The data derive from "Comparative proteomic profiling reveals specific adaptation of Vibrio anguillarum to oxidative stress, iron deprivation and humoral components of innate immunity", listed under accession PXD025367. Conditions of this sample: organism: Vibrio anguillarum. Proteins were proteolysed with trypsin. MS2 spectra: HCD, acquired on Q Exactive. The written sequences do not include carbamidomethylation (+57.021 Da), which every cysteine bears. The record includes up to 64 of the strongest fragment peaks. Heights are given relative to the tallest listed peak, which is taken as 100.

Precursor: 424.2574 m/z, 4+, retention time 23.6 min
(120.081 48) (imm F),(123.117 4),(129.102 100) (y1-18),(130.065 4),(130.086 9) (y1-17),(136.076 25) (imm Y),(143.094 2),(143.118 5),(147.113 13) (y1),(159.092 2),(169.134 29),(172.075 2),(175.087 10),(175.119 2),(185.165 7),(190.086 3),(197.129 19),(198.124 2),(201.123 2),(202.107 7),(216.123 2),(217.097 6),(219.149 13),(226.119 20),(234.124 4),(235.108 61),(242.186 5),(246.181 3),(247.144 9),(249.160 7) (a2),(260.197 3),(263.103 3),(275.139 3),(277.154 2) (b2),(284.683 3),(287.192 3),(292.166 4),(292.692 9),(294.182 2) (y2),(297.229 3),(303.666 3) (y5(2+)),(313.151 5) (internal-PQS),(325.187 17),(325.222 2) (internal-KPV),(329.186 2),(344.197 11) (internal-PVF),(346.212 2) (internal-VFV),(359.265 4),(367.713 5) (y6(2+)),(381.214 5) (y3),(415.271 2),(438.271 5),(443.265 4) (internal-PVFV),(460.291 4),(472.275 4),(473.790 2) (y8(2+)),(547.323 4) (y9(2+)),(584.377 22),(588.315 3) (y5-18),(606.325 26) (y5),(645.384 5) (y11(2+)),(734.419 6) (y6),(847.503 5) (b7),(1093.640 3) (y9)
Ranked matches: {"LYKPVFVLKPQSFK": 0.99}
PTMs: none; Chemical formula: C85H132N18O18; Theoretical neutral mass: 1692.9967 Da; Precursor mass error: +2.2 ppm; Explained intensity: 49%; Bonds covered: 10 of 13; Neutral mass: 1693.000 Da; Order taken from the database: L1-Y2, P4-V5, P10-Q11